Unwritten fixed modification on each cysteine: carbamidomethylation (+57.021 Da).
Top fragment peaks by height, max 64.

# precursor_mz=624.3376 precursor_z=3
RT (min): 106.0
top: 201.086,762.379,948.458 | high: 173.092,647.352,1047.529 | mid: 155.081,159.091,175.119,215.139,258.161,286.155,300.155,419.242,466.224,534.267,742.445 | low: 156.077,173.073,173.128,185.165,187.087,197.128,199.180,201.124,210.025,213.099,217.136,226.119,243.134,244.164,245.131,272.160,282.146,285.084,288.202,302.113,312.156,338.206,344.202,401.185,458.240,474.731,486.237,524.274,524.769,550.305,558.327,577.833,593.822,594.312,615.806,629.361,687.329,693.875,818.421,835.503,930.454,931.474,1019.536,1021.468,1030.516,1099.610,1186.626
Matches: {"ELLESISPALLNHLQGH": "85%", "other": "15%"}
Formula: C83H135N23O26; Error: -2.1 ppm; Bond coverage: 7 of 16; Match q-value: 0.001; Order not shown by the fragments: E1-L2, L3-E4, S5-I6, P8-L10, L11-Q15
Annotation: 156.077 [y1], 213.099 [y2], 215.139 [a2], 243.134 [b2], 338.206 [b3-H2O], 550.305 [y10++], 593.822 [y11++], 693.875 [y13++], 818.421 [y7], 1099.610 [y10], 1186.626 [y11]

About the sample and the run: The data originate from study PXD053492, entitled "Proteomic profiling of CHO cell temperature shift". The sample is from Cricetulus griseus. The sample: strain: CHO-K1 (monoclonal antibody producing); material: cells; medium: SFM-II; treatment: 37 °C (no shift). Enzymatic digestion was performed using trypsin. Which instrument and fragmentation? Orbitrap Eclipse and HCD.